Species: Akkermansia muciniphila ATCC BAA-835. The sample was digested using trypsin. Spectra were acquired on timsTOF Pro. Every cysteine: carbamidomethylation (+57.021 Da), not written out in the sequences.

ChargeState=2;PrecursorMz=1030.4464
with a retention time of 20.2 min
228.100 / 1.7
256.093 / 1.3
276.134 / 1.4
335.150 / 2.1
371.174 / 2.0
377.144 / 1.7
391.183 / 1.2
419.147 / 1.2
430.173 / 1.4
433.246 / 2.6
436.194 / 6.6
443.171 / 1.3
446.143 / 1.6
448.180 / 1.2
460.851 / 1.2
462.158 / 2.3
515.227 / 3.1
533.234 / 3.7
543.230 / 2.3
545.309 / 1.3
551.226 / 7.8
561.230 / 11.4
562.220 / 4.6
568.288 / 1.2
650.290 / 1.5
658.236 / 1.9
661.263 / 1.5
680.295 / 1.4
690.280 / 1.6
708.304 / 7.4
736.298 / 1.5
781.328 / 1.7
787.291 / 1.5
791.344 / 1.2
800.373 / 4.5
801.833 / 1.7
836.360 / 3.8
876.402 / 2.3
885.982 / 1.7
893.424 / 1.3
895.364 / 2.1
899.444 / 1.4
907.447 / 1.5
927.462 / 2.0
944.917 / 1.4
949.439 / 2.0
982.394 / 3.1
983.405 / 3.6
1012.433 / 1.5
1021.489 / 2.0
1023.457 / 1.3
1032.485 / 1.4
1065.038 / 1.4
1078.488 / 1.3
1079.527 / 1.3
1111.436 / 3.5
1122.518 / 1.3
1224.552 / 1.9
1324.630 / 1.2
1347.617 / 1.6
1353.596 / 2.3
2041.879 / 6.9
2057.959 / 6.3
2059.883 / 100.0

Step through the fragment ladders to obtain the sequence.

The neutral mass of the precursor (m/z 1030.4464, 2+) is 2058.878 Da.

y ions, from the C-terminus, starting at water plus a proton (19.018):
y2 335.150: +316.132 = possibly C(+57.02) + R
y3 436.194: +101.044 = T
y4 551.226: +115.032 = D
y5 650.290: +99.064 = V
y6 781.328: +131.038 = M
y(n) 895.364: +114.036 = a gap consistent with N, or G + G
y(n) 982.394: +87.030 = S
y(n) 1111.436: +129.042 = E
From the final y ion to the whole peptide (MH+): 948.45 = an open gap

b ladder from the N-terminus, baseline proton = 1.007:
b(n) 462.158: +461.151 = an open gap
b(n) 561.230: +99.072 = V
b(n) 708.304: +147.074 = F
b(n) 836.360: +128.056 = Q
b(n) 949.439: +113.079 = L/I
b(n) 1078.488: +129.049 = E

So far the sequence reads (461.151 Da)VFQLES(114.036 Da)MVDT(316.132 Da), with masses in place of the unread parts. L = Leu or Ile.

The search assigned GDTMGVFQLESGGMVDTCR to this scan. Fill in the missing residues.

GDTMG accounts for the 461.151 gap (calc. 461.158).
GG accounts for the 114.036 gap (calc. 114.043).
C(+57.02)R accounts for the 316.132 gap (calc. 316.132).
Calculated mass 2058.881 Da; observed 2058.878 Da.

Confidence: confident, 99%
Fragment assignments: y2 = 335.150, y3 = 436.194, y4 = 551.226, y5 = 650.290, y6 = 781.328, y8 = 895.364, y9 = 982.394, y10 = 1111.436, y11 = 1224.552, b5 = 462.158, b6 = 561.230, b7 = 708.304, b8 = 836.360, b9 = 949.439, b10 = 1078.488, y14-NH3^2+ = 791.344, b3-H2O = 256.093, b6-H2O = 543.230, b7-H2O = 690.280, a6 = 533.234, p = 2059.883, y9 13C = 983.405